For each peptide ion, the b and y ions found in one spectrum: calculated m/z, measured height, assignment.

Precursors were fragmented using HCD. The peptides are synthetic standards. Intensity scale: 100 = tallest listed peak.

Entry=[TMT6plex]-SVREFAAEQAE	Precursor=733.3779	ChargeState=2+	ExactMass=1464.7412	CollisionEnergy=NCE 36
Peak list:
(148.060,16) y1
(219.098,16) y2
(317.202,4) b1
(347.156,4) y3
(424.745,4) b5^2
(460.264,9) b6^2
(495.782,15) b7^2
(560.303,70) b8^2
(572.372,2) b3
(624.333,100) b9^2
(659.851,37) b10^2
(701.414,7) b4
(848.483,2) b5
(919.520,3) b6
(990.557,6) b7
(1050.485,1) y9
(1119.600,14) b8
(1149.553,1) y10
(1247.658,3) b9
//

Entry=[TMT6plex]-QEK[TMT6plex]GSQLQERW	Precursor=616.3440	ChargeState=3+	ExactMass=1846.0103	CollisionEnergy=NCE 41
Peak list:
(205.097,19) y1
(358.229,33) b1
(361.198,41) y2
(422.768,20) b3^2
(451.279,15) b4^2
(487.271,29) b2
(494.795,38) b5^2
(558.824,100) b6^2
(615.366,57) b7^2
(618.299,15) y4
(679.396,32) b8^2
(680.880,11) y9^2
(731.383,23) y5
(743.917,48) b9^2
(745.402,32) y10^2
(859.442,14) y6
(946.474,15) y7
(1003.496,32) y8
//

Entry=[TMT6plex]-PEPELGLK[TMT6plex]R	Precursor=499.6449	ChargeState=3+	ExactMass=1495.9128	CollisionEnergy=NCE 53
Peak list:
(175.119,64) y1
(327.223,3) b1
(351.745,2) y4^2
(408.287,6) y5^2
(456.266,100) b2
(521.335,6) y7^2
(532.377,3) y2
(553.318,7) b3
(682.361,23) b4
(702.482,4) y4
(795.445,4) b5
(815.566,5) y5
(852.466,7) b6
(944.609,3) y6
(1041.662,7) y7
//